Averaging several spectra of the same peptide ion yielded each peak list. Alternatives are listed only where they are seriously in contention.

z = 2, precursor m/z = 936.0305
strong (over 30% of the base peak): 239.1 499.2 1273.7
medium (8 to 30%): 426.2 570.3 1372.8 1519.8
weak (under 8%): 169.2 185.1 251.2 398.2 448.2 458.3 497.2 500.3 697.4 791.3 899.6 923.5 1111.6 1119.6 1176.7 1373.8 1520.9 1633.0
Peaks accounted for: 923.5: y8 | 1119.6: y10 | 1176.7: y11 | 1273.7: y12 | 1372.8: y13 | 1519.8: y14 | 1633.0: y15 | 239.1: b2 | 499.2: b4 | 570.3: a5 | 500.3: b4 13C | 1373.8: y13 13C | 1520.9: y14 13C
Proposed sequence: THLFVPGPVNIPDPVIR
Certainty: probable, 90%
Competing matches: none close
PTMs: none
Theoretical neutral mass: 1870.0465 Da
Bonds covered: 7 of 16

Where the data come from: The sample was obtained from Zea mays. Fragmentation was done with HCD. Low-resolution MS/MS; allow 0.5 m/z on fragment masses.